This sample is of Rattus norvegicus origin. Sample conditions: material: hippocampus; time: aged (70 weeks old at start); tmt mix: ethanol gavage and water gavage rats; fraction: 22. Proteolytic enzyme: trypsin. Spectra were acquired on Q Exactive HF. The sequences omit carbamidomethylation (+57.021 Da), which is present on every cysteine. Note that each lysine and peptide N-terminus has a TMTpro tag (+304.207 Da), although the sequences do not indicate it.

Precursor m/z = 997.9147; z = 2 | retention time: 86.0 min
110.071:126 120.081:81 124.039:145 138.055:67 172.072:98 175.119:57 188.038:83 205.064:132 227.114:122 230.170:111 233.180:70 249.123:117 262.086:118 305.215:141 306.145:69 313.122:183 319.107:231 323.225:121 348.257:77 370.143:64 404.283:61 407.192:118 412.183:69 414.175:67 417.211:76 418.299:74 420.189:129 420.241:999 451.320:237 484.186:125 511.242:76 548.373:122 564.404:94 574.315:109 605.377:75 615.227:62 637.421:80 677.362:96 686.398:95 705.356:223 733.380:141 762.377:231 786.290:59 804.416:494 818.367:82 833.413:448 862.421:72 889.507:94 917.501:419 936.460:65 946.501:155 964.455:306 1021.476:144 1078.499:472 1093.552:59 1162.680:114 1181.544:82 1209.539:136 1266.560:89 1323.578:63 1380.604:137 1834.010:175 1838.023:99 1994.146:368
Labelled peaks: 313.122 is y2, 370.143 is y3, 484.186 is y5, 615.227 is y6, 786.290 is y9, 420.241 is b1, 574.315 is b3, 705.356 is b4, 762.377 is b5, 833.413 is b6, 964.455 is b7, 1021.476 is b8, 1078.499 is b9, 1209.539 is b10, 1266.560 is b11, 1323.578 is b12, 1380.604 is b13, 249.123 is y2-CH4SO, 306.145 is y3-CH4SO, 420.189 is y5-CH4SO, 677.362 is a4, 936.460 is a7, 1181.544 is a10, 172.072 is int(GGG), 205.064 is int(GM[Oxidation]), 262.086 is int(GGM[Oxidation]), 319.107 is int(GGGM[Oxidation]), 120.081 is Imm-F, 305.215 is tag ion
Proposed peptides:
1. DPGMGAMGGMGGGMGGGM[Oxidation]F, secure
Calculated monoisotopic mass: 1993.8149 Da | Error: -0.0 ppm | Matched intensity: 54% | Bond coverage: 15 of 18 | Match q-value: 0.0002 | Protein match: 60 kDa heat shock protein, mitochondrial (Hspd1, P63039) | Position in protein: 555-573 | Organism: Rattus norvegicus | Observed mass: 1993.815 Da | Order not fixed by the main ion series: P2-G3, M18-F19